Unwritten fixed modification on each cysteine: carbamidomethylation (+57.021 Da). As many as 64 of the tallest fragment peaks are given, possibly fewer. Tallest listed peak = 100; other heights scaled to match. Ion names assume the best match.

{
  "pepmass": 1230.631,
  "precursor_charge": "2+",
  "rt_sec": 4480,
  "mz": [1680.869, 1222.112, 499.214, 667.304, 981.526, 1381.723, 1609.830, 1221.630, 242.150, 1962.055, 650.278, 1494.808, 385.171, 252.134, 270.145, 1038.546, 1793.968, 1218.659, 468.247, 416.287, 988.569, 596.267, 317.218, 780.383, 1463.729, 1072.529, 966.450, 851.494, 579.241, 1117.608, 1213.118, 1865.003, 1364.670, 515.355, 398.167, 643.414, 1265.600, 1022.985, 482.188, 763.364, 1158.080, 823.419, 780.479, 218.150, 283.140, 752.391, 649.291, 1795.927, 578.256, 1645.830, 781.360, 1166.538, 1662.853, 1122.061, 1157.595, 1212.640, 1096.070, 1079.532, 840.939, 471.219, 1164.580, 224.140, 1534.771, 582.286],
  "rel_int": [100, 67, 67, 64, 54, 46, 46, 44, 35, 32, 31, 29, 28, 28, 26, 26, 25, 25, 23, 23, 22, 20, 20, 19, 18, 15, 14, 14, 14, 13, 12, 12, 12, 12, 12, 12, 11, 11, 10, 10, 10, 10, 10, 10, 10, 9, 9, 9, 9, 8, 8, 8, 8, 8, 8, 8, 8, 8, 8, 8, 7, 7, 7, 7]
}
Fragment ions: 218.150 is y2 | 242.150 is a2 | 252.134 is b2-H2O | 270.145 is b2 | 283.140 is internal NPA | 317.218 is y3 | 385.171 is b3 | 398.167 is internal DNPA | 416.287 is y4 | 468.247 is internal PAIAD | 471.219 is a4 | 482.188 is b4-NH3 | 499.214 is b4 | 515.355 is y5 | 578.256 is b5-H2O | 579.241 is b5-NH3 | 596.267 is b5 | 643.414 is y6 | 649.291 is b6-H2O | 650.278 is b6-NH3 | 667.304 is b6 | 752.391 is a7 | 763.364 is b7-NH3 | 780.383 is b7 | 780.479 is y7 | 840.939 is y15++ | 966.450 is b9 | 981.526 is y18++ | 988.569 is y9 | 1022.985 is b18++ | 1038.546 is y19++ | 1072.529 is b19++ | 1079.532 is b10 | 1096.070 is y20++ | 1117.608 is y10 | 1122.061 is b20++ | 1218.659 is y11 | 1221.630 is p-H2O++ | 1222.112 is p-NH3++ | 1381.723 is y12 | 1494.808 is y13 | 1609.830 is y14 | 1662.853 is y15-H2O | 1680.869 is y15 | 1793.968 is y16 | 1865.003 is y17 | 1962.055 is y18
Match: (+42.01)-NIDNPAIADIYTEHAHQVVVAK
Confidence: favoured
Runners-up: none close
Observed mass: 2459.247 Da

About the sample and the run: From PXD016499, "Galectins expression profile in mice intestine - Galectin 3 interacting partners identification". Species of origin: Mus musculus. Proteins were digested with trypsin. Fragmentation method: HCD.